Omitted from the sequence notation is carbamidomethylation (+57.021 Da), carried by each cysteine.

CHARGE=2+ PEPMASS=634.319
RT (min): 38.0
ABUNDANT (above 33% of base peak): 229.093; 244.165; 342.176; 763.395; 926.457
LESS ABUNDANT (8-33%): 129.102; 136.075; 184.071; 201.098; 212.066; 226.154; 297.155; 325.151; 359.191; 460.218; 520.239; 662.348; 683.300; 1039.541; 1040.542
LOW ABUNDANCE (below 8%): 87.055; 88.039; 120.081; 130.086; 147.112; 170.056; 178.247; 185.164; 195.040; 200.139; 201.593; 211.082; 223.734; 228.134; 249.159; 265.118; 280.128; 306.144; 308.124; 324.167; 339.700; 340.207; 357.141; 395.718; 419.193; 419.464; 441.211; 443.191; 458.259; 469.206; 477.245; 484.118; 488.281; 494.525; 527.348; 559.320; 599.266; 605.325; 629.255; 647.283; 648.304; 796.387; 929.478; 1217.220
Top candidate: NNLYTGFVDPK - confident
Mods: none
Chemical formula: C58H86N14O18
Calculated mass: 1266.6245 Da
Cleavages seen: 9 of 10
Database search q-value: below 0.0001
Observed mass: 1266.623 Da
Residues whose order the peaks leave open: none
Peak assignments:
ion	m/z
a1+	87.055
Imm-D	88.039
Imm-F	120.081
y1-H2O+	129.102
y1-NH3+	130.086
Imm-Y	136.075
y1+	147.112
int(NL-CO)	200.139
a2+	201.098
b2-H2O+	211.082
b2-NH3+	212.066
y2-H2O+	226.154
int(NL)	228.134
b2+	229.093
y2+	244.165
int(YT)	265.118
int(TGF)	306.144
b3-H2O+	324.167
b3-NH3+	325.151
b3+	342.176
y3+	359.191
int(GFVD)	419.193
y4+	458.259
int(YTGF)	469.206
y5+	605.325
y6+	662.348
y7+	763.395
y8+	926.457
y9+	1039.541
y9+ M+1	1040.542

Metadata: The sample was prepared from Prevotella intermedia ATCC 25611 = DSM 20706. Experimental condition: strain: ATCC 25611. The proteins were cleaved with trypsin. Which instrument? Orbitrap Fusion Lumos.